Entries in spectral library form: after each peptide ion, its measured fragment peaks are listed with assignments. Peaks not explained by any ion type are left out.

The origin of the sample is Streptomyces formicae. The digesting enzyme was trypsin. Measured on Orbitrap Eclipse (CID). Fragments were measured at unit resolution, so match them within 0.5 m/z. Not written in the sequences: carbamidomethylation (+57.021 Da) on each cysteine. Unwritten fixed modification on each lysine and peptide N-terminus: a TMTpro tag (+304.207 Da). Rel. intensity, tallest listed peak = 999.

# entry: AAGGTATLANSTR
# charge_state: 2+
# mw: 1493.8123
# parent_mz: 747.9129
peak	ProductMz	Abundance	label
1	1119.61	999	y12
2	738.96	744	p-H2O 2+
3	1048.59	591	y11
4	376.26	476	b1
5	733.28	339	b6
6	447.28	251	b2
7	991.54	161	y10
8	947.53	161	b8
9	1320.75	139	b12
10	834.52	130	b7
11	1120.69	126	y12 isotope
12	1132.61	112	b10
13	833.50	109	y8
END
Assignment confidence: 99%

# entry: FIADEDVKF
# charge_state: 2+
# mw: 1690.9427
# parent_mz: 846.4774
peak	ProductMz	Abundance	label
1	763.89	999	b8 2+
2	995.51	782	b6
3	697.51	740	y3
4	751.44	502	b4
5	941.53	479	y5
6	1127.55	383	y7
7	1240.69	381	y8
8	452.34	380	b1
9	565.35	326	b2
10	1094.60	252	b7
11	598.29	189	y2
12	1056.52	171	y6
13	812.49	152	y4
14	636.37	148	b3
15	837.37	126	p-H2O 2+
16	733.46	97	b4-H2O
17	1128.56	95	y7 isotope
18	794.54	94	y4-H2O
END
Assignment confidence: 99%

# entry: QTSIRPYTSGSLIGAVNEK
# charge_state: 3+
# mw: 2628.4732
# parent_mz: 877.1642
peak	ProductMz	Abundance	label
1	861.47	999	y14-H2O 2+
2	969.01	861	b16 2+
3	694.44	793	y3
4	919.48	769	b15 2+
5	921.57	705	y6
6	969.55	476	b6-H2O
7	451.30	417	y1
8	793.52	374	y4
9	854.96	337	b13 2+
10	922.54	336	y6 isotope
11	798.41	313	b12 2+
12	1099.58	269	y18 2+
13	695.41	251	y3 isotope
14	580.39	214	y2
15	1234.75	214	y9
16	864.53	214	y5
17	742.37	204	b11 2+
18	1034.59	185	y7
19	794.44	166	y4 isotope
20	1025.55	142	b17 2+
21	883.47	135	b14 2+
END
Assignment confidence: 99%

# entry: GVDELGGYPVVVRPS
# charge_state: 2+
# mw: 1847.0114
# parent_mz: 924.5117
peak	ProductMz	Abundance	label
1	1273.71	999	b10-H2O
2	576.40	758	b3
3	1095.58	538	b8
4	753.48	341	y7
5	705.37	254	b4
6	1272.64	223	y12
7	577.33	191	b3 isotope
8	818.53	188	b5
9	1030.59	182	y10
10	1143.65	165	y11
11	875.45	130	b6
12	461.36	124	b2
13	916.52	123	y8
14	1067.54	117	a8
15	932.48	111	b7
16	557.32	101	y5
17	1255.73	100	y12-NH3
18	1291.71	83	b10
19	1387.66	80	y13
20	458.22	79	y4
21	362.21	71	b1
END
Assignment confidence: 99%